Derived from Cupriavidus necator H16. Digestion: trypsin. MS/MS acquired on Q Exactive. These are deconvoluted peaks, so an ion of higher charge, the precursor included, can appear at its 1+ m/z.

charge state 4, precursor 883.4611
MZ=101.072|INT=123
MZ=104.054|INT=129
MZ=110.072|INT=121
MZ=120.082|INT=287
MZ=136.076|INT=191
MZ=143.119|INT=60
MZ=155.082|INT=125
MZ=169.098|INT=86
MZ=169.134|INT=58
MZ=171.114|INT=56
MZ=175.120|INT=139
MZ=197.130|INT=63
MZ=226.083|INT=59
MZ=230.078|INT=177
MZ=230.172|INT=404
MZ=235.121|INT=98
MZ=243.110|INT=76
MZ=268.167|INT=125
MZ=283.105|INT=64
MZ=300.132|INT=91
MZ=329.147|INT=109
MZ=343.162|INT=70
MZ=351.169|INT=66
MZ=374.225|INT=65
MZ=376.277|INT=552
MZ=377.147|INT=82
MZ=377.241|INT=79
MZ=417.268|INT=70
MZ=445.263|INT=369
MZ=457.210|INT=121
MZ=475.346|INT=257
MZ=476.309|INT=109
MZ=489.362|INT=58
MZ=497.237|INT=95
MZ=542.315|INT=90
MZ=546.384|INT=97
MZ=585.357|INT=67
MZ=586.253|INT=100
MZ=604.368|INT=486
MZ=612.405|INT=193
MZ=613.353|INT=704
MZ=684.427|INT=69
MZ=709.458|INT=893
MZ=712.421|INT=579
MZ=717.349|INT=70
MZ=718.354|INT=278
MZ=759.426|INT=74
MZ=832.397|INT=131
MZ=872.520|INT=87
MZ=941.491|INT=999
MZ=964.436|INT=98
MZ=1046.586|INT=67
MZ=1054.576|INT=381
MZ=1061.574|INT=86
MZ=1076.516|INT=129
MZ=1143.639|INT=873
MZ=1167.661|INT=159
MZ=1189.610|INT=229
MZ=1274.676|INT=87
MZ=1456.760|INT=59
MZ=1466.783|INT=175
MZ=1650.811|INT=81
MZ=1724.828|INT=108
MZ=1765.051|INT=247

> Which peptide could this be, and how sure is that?
(tmt)-GSAPAVNDLLGNQIGLMFDNMPSSYPHVK(tmt)
Confidence: very strong, 99%

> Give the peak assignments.
immonium Q = 101.072, immonium M = 104.054, immonium H = 110.072, immonium F = 120.082, immonium Y = 136.076, internal-AV-28 = 143.119, internal-AP = 169.098, internal-AV = 171.114, internal-ND = 230.078, intact tag = 230.172, internal-PH = 235.121, internal-NQ = 243.110, internal-PAV = 268.167, internal-GNQ = 300.132, internal-VND = 329.147, internal-NDL = 343.162, b2 = 374.225, y1 = 376.277, internal-FDN = 377.147, a3 = 417.268, b3 = 445.263, y2 = 475.346, internal-PAVND = 497.237, b4 = 542.315, a5 = 585.357, y3 = 612.405, b5 = 613.353, a6 = 684.427, y4 = 709.458, b6 = 712.421, y5 = 872.520, b8 = 941.491, y7 = 1046.586, b9 = 1054.576, y8 = 1143.639, b10 = 1167.661, y9 = 1274.676, b13 = 1466.783, y12 = 1650.811